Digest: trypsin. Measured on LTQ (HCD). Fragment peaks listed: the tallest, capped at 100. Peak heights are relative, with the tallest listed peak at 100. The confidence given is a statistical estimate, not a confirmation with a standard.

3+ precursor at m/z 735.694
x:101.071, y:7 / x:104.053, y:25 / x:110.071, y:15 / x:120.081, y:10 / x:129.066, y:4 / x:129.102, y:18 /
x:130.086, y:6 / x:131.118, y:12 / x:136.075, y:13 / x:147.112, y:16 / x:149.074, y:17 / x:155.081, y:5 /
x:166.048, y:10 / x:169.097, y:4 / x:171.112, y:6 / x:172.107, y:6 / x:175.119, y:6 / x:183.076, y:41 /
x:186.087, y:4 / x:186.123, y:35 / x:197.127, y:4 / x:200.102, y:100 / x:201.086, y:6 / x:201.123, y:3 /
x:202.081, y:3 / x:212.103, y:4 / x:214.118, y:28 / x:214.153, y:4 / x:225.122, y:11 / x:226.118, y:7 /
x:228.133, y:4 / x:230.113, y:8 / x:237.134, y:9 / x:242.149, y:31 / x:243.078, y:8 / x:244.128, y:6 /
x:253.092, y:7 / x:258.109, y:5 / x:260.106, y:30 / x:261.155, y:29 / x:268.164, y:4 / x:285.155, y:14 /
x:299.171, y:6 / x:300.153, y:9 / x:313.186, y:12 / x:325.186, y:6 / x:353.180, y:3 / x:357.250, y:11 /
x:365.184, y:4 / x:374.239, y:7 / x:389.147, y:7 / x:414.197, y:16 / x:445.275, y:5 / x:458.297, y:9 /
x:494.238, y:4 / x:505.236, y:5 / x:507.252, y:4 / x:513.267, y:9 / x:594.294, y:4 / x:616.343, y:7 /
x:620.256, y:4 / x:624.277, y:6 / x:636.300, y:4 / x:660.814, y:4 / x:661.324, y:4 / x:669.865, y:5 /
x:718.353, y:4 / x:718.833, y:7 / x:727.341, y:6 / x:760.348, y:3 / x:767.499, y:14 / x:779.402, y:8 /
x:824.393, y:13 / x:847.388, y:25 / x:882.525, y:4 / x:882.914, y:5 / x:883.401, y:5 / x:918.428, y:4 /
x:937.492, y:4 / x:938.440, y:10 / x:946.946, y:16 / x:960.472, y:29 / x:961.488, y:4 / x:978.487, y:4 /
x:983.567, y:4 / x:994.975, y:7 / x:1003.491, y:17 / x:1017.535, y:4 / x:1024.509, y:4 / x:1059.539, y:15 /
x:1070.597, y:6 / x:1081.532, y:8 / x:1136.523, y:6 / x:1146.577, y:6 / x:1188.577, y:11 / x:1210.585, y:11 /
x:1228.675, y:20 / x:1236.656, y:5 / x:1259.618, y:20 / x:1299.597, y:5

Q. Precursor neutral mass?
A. 2204.060 Da, i.e. (m/z − 1.00728) × 3.

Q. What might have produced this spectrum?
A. AQLGATLNHYNNEYGNAINK 99%

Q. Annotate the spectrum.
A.
101.071 → immonium Q
110.071 → immonium H
129.102 → y1-H2O+
130.086 → y1-NH3+
136.075 → immonium Y
147.112 → y1+
172.107 → a2+
183.076 → b2-NH3+
200.102 → b2+
212.103 → int. GAT-H2O
230.113 → int. GAT
242.149 → int. LGA
244.128 → y2-NH3+
261.155 → y2+
299.171 → int. QLG
313.186 → b3+
353.180 → b4-NH3+
374.239 → y3+
445.275 → y4+
616.343 → y6+
718.833 → y12++
779.402 → y7+
882.914 → y15++
918.428 → y16++
938.440 → y17-NH3++
946.946 → y17++
994.975 → y18-NH3++
1003.491 → y18++
1136.523 → y10+
1299.597 → y11+

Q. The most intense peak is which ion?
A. m/z 200.102 is identified as b2+, representing the first 2 residues (AQ), charge 1+.

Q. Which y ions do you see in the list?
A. y1, y2, y3, y4, y6, y7, y10, y11, y12, y15, y16, y17 and y18.